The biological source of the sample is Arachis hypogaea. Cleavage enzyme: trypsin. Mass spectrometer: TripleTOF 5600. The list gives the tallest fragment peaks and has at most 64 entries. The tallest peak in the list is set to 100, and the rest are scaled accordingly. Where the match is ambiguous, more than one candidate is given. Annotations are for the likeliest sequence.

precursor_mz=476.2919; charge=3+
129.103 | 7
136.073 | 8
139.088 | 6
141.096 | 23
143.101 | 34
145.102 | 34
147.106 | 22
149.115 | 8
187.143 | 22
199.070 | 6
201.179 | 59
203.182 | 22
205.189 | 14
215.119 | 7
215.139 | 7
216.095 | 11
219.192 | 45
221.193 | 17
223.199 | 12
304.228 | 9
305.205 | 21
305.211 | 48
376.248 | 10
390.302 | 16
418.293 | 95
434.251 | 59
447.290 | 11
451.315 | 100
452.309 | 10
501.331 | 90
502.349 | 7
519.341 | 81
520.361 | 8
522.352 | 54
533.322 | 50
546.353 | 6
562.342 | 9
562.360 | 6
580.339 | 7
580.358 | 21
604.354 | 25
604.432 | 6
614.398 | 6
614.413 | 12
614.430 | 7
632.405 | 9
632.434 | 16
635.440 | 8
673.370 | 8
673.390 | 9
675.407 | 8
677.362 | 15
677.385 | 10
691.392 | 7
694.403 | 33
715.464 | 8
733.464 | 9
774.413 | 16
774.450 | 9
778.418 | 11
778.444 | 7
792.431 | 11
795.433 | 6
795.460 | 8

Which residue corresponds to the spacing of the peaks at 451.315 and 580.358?
Spacing 129.043 -> glutamate (E), residue mass 129.043.

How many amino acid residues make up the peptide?
Peptide length = 7 residues.

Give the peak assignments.
451.315 (y1), 580.358 (y2), 694.403 (y3), 795.460 (y4), 418.293 (b1), 519.341 (b2), 632.434 (b3), 733.464 (b4), 562.342 (y2-18), 677.385 (y3-17), 778.418 (y4-17), 501.331 (b2-18), 614.413 (b3-18), 715.464 (b4-18), 390.302 (a1), 604.432 (a3), 305.211 (intact tag)

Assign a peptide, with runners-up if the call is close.
[iTRAQ8plex]-ITITNEK[iTRAQ8plex] 99%

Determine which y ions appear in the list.
y1, y2, y3 and y4.